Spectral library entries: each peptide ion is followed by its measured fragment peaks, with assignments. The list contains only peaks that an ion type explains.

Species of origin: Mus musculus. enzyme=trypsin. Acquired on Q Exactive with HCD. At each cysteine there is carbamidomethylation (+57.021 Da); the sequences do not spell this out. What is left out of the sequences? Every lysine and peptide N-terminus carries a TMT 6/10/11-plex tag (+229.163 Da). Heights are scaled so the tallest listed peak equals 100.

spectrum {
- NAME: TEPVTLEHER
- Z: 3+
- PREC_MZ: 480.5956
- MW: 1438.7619
Mass | I(rel) | label
110.07 | 27 | H immonium
175.12 | 28 | y(1)
230.17 | 28 | cleaved tag
304.16 | 8 | y(2)
331.22 | 16 | b(1)
344.18 | 10 | int(TLE)
432.27 | 13 | a(2)
441.22 | 16 | y(3)
460.26 | 100 | b(2)
552.25 | 8 | y(4)-H2O
557.31 | 18 | b(3)
570.26 | 18 | y(4)
628.38 | 8 | a(4)
656.38 | 10 | b(4)
683.35 | 12 | y(5)
784.39 | 18 | y(6)
}
Est. probability: 99%

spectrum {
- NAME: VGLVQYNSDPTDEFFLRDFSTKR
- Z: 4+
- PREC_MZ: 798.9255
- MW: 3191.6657
Mass | I(rel) | label
101.07 | 12 | Q immonium
120.08 | 16 | F immonium
136.08 | 60 | Y immonium
171.11 | 6 | int(GL)
175.12 | 20 | y(1)
228.13 | 6 | int(VQ)
230.17 | 37 | cleaved tag
278.11 | 7 | int(YN)
301.24 | 10 | a(1)
329.24 | 16 | b(1)
386.26 | 33 | b(2)
434.27 | 61 | y(5)^2
471.35 | 23 | a(3)
499.34 | 100 | b(3)
558.98 | 10 | y(11)^3
559.31 | 12 | y(11)^3 13C
570.42 | 9 | a(4)
598.41 | 64 | b(4)
663.35 | 25 | y(14)^3
698.48 | 6 | a(5)
726.47 | 49 | b(5)
773.44 | 7 | y(10)^2
829.46 | 8 | y(11)-NH3^2
837.96 | 16 | y(11)^2
838.46 | 18 | y(11)^2 13C
867.52 | 13 | y(5)
889.54 | 6 | b(6)
985.52 | 6 | y(14)-H2O^2
986.02 | 16 | y(14)-NH3^2
994.53 | 42 | y(14)^2
1205.64 | 8 | b(9)
}
Est. probability: 99%